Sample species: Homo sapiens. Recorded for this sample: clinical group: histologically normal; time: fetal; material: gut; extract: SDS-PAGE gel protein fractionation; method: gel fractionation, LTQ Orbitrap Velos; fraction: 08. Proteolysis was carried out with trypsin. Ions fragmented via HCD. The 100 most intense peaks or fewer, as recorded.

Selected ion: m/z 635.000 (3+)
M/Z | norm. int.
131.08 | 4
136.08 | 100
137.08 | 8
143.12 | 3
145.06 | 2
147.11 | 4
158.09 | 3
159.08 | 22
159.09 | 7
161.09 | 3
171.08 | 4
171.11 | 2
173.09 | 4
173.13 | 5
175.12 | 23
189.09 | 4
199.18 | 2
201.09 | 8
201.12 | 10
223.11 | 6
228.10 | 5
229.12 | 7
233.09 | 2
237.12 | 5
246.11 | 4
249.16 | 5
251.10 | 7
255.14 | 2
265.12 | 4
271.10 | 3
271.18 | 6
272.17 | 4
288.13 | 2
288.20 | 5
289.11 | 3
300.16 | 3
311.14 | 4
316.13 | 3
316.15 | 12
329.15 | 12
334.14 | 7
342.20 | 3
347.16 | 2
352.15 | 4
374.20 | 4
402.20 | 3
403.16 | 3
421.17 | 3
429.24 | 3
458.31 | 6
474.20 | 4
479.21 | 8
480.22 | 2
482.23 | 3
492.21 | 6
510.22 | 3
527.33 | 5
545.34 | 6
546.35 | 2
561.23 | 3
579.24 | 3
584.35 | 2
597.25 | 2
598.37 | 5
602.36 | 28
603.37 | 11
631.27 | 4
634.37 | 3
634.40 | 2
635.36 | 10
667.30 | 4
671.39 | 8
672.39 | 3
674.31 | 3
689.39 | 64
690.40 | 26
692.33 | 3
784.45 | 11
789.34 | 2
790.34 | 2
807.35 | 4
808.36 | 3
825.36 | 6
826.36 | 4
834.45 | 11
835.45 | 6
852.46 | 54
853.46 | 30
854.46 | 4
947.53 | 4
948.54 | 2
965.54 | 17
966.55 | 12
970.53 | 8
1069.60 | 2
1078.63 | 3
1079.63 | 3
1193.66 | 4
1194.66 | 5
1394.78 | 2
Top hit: SASTYSLDILYSGSGILR
Conf.: almost certain, 99%
Not ruled out: none
Mods: none
Theoretical neutral mass: 1901.9735 Da
Matched intensity: 84%
Stretches of unproven order: S1-A2, G15-I16
Labelled peaks:
* 131.08 = a2
* 136.08 = imm(Y)
* 137.08 = imm(Y) iso1
* 143.12 = internal GI-CO
* 145.06 = internal SG
* 158.09 = y1-NH3
* 159.08 = b2
* 161.09 = internal ST-CO
* 171.08 = internal ST-H2O
* 171.11 = internal GI
* 173.13 = internal SL-CO
* 175.12 = y1
* 189.09 = internal ST
* 201.12 = internal SL
* 223.11 = internal YS-CO
* 228.10 = b3-H2O
* 229.12 = internal LD
* 233.09 = internal YS-H2O
* 237.12 = internal TY-CO
* 246.11 = b3
* 251.10 = internal YS
* 265.12 = internal TY
* 271.18 = y2-NH3
* 288.20 = y2
* 289.11 = internal SGSG
* 316.15 = internal SLD
* 329.15 = b4-H2O
* 334.14 = internal STY-H2O
* 342.20 = internal LDI
* 347.16 = b4
* 352.15 = internal STY
* 429.24 = internal SLDI
* 458.31 = y4
* 479.21 = internal YSLD
* 480.22 = internal YSLD iso1
* 482.23 = a5
* 492.21 = b5-H2O
* 510.22 = b5
* 527.33 = y5-H2O
* 545.34 = y5
* 546.35 = y5 iso1
* 579.24 = b6-H2O
* 584.35 = y6-H2O
* 597.25 = b6
* 602.36 = y6
* 603.37 = y6 iso1
* 671.39 = y7-H2O
* 672.39 = y7-H2O iso1
* 689.39 = y7
* 690.40 = y7 iso1
* 692.33 = b7-H2O
* 807.35 = b8-H2O
* 808.36 = b8-H2O iso1
* 825.36 = b8
* 826.36 = b8 iso1
* 834.45 = y8-H2O
* 835.45 = y8-H2O iso1
* 852.46 = y8
* 853.46 = y8 iso1
* 854.46 = y8 iso2
* 947.53 = y9-H2O
* 948.54 = y9-H2O iso1
* 965.54 = y9
* 966.55 = y9 iso1
* 1078.63 = y10
* 1079.63 = y10 iso1
* 1193.66 = y11
* 1194.66 = y11 iso1